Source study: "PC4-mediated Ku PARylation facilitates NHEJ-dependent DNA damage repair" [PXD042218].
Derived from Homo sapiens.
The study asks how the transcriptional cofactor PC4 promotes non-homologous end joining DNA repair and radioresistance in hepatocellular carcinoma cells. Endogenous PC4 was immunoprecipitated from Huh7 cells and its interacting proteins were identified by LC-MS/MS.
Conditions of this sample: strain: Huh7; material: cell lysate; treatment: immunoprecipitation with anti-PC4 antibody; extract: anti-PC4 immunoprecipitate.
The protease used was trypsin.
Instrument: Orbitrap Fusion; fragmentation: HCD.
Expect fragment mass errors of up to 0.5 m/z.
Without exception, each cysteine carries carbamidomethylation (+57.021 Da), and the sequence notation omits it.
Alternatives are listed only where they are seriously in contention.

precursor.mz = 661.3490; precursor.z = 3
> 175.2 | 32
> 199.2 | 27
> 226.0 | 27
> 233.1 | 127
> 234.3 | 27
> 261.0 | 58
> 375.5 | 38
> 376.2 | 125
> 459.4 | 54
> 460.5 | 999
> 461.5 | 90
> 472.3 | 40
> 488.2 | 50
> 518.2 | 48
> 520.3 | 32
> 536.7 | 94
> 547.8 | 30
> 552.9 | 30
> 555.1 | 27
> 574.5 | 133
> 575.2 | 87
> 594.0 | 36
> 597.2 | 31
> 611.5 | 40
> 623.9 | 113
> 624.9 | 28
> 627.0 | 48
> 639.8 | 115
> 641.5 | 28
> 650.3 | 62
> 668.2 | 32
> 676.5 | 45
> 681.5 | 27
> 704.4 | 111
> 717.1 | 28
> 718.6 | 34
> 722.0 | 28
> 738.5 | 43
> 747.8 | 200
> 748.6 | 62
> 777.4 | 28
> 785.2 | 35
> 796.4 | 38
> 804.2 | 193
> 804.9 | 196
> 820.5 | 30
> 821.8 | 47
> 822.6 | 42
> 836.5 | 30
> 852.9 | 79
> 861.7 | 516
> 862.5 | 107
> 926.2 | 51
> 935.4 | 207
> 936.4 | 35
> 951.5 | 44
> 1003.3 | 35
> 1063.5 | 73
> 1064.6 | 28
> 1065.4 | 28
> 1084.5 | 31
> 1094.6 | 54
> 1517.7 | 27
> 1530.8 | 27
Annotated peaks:
ion	m/z
y(1)+	175.2
y(6)+	820.5
y(7)++	460.5
y(9)++	575.2
y(10)++	639.8
y(12)++	747.8
y(13)++	804.2
y(13)+++	536.7
y(14)++	861.7
y(15)++	935.4
y(15)+++	623.9
b(2)+	261.0
b(3)+	376.2
b(6)+	704.4
b(9)+	1063.5
b(4)-NH3+	472.3
b(13)-H2O++	796.4
a(2)+	233.1
b(9)+ isotope	1064.6
Top hit: LFN[Deamidated]LSKEDDVRQYVVR [fair]; or LFNLSKEDDVRQ[Deamidated]YVVR [speculative]
Organism: Homo sapiens